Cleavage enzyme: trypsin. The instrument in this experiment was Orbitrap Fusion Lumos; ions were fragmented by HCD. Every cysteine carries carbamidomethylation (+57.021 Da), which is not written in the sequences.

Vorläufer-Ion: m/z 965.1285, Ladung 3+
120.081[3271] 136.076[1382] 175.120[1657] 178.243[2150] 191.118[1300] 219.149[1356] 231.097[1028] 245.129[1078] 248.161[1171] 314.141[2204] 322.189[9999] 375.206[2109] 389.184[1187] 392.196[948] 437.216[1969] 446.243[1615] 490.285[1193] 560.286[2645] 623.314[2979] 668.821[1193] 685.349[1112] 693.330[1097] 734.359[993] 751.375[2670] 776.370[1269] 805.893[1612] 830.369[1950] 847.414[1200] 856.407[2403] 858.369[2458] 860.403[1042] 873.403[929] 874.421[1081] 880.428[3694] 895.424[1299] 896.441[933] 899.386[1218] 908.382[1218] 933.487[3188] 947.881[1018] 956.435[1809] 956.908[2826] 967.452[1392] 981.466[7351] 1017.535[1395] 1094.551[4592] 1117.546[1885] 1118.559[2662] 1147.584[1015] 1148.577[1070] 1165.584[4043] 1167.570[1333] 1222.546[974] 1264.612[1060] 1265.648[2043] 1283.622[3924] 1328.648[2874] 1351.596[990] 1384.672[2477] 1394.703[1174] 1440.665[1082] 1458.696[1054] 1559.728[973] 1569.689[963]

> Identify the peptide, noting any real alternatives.
FVQANPESPFFATEYALTEQSVDFR
Match confidence: 0.99
Close rivals: none close

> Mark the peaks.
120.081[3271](Imm-F) 136.076[1382](Imm-Y) 175.120[1657](y1) 178.243[2150](none) 191.118[1300](none) 219.149[1356](a2) 231.097[1028](internal TE) 245.129[1078](internal PF) 248.161[1171](none) 314.141[2204](none) 322.189[9999](y2) 375.206[2109](b3) 389.184[1187](none) 392.196[948](internal PFF) 437.216[1969](y3) 446.243[1615](b4) 490.285[1193](none) 560.286[2645](b5) 623.314[2979](y5) 668.821[1193](none) 685.349[1112](none) 693.330[1097](internal PFFATE) 734.359[993](y6-NH3) 751.375[2670](y6) 776.370[1269](none) 805.893[1612](none) 830.369[1950](none) 847.414[1200](none) 856.407[2403](none) 858.369[2458](none) 860.403[1042](none) 873.403[929](b8) 874.421[1081](none) 880.428[3694](y7) 895.424[1299](none) 896.441[933](none) 899.386[1218](none) 908.382[1218](none) 933.487[3188](none) 947.881[1018](none) 956.435[1809](none) 956.908[2826](none) 967.452[1392](none) 981.466[7351](y8) 1017.535[1395](none) 1094.551[4592](y9) 1117.546[1885](b10) 1118.559[2662](none) 1147.584[1015](y10-H2O) 1148.577[1070](y10-NH3) 1165.584[4043](y10) 1167.570[1333](y20++) 1222.546[974](none) 1264.612[1060](b11) 1265.648[2043](none) 1283.622[3924](none) 1328.648[2874](y11) 1351.596[990](none) 1384.672[2477](none) 1394.703[1174](none) 1440.665[1082](y12-NH3) 1458.696[1054](none) 1559.728[973](none) 1569.689[963](none)

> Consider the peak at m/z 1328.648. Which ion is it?
Ion y11 is the peak at m/z 1328.648: the last 11 residues (YALTEQSVDFR), charge 1+.

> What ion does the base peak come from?
That's y2 at m/z 322.189, in other words the last 2 residues (FR), charge 1+.